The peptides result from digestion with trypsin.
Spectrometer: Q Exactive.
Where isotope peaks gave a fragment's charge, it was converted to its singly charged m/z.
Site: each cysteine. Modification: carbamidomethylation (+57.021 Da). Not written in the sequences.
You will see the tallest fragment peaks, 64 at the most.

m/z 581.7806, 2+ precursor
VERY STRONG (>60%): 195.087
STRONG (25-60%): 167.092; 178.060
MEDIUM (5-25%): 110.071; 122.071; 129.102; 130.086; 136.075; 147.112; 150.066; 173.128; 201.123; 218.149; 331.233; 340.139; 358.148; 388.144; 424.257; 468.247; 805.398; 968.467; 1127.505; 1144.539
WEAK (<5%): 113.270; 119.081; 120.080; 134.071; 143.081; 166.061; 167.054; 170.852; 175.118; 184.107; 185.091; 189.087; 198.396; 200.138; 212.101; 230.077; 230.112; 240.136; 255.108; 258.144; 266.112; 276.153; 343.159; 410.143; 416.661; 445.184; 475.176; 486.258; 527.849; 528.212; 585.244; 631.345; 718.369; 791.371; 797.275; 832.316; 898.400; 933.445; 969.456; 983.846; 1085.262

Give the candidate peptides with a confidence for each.
GHYSSANDLAK
Chance of being right: 99%

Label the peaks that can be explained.
H immonium = 110.071 | y1-H2O = 129.102 | y1-NH3 = 130.086 | Y immonium = 136.075 | y1 = 147.112 | a2 = 167.092 | b2 = 195.087 | y2-H2O = 200.138 | y2-NH3 = 201.123 | y2 = 218.149 | int(ND) = 230.077 | y3 = 331.233 | b3-H2O = 340.139 | int(NDL) = 343.159 | b3 = 358.148 | int(SAND) = 388.144 | b8^2 = 416.661 | b4 = 445.184 | b6-H2O = 585.244 | y6 = 631.345 | y7 = 718.369 | y8 = 805.398 | b8 = 832.316 | y9 = 968.467

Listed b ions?
b2, b3, b4 and b8.

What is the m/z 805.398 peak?
m/z 805.398 is due to y8, that is, the last 8 residues (SSANDLAK), charge 1+.

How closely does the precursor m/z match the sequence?
Using the theoretical m/z of 581.7780, one obtains an error of +4.5 ppm.

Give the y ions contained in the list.
y1, y2, y3, y6, y7, y8 and y9.